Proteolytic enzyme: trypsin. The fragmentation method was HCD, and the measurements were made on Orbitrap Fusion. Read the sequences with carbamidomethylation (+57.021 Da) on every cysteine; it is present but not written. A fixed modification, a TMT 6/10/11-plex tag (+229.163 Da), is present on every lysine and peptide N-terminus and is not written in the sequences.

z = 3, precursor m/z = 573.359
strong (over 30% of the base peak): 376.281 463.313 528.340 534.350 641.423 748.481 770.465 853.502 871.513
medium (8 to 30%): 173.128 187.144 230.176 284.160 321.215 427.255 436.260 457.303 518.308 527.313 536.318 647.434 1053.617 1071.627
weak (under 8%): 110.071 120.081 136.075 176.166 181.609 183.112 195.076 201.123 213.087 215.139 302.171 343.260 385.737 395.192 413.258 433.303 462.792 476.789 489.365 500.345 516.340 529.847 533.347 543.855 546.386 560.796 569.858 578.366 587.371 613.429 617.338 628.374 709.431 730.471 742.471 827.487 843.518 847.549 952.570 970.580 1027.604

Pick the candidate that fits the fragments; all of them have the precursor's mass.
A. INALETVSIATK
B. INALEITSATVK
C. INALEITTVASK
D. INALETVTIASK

D, sequence INALETVTIASK.

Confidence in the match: 0.99
Matched peaks: {"534.350": "y3", "463.313": "y2", "770.465": "b5", "528.340": "b3", "641.423": "b4", "871.513": "b6", "748.481": "y5", "376.281": "y1", "853.502": "b6-H2O", "1053.617": "b8-H2O", "647.434": "y4", "187.144": "TI-CO internal", "1071.627": "b8", "173.128": "TV-CO internal", "457.303": "b2", "970.580": "b7", "516.340": "y3-H2O", "201.123": "TV internal", "500.345": "a3", "343.260": "b1", "952.570": "b7-H2O", "215.139": "TI internal", "183.112": "TV-H2O internal", "742.471": "a5", "613.429": "a4", "843.518": "a6", "730.471": "y5-H2O", "847.549": "y6"}